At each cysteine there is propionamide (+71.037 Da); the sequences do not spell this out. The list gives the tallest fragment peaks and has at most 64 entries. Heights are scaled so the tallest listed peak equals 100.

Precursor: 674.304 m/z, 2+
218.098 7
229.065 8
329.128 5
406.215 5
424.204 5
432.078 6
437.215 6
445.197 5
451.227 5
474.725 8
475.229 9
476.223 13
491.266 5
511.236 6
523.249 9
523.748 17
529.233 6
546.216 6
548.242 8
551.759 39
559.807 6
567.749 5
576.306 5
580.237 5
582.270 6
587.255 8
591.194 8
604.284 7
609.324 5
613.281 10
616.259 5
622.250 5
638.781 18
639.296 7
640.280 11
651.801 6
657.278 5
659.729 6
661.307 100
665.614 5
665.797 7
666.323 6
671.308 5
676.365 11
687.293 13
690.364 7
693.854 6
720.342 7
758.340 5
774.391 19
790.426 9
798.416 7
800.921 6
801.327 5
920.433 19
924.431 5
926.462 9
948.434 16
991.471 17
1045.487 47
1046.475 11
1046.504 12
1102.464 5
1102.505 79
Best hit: ACGPCIGQWDR 0.99
Molecular formula: C56H86N18O17S2
Protein: Aconitate hydratase, mitochondrial (ACO2, Q99798)
Order not shown by the fragments: W9-R11
Fragment assignments: 218.098 [a2+] | 329.128 [int CGP] | 474.725 [y7++] | 475.229 [y7++ isotope] | 476.223 [y3+] | 523.249 [y8++] | 551.759 [y9++] | 587.255 [y4-NH3+] | 604.284 [y4+] | 638.781 [y10++] | 661.307 [y5+] | 665.797 [precursor-NH3++] | 687.293 [b6+] | 774.391 [y6+] | 948.434 [y7+] | 1045.487 [y8+] | 1102.505 [y9+]

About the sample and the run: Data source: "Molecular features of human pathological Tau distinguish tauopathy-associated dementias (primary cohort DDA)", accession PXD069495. Organism of origin: Homo sapiens. Experimental condition: material: cerebral cortex; clinical group: chronic traumatic encephalopathy; extract: sarkosyl-insoluble fraction. Cleavage enzyme: trypsin. Instrument of acquisition: timsTOF Pro.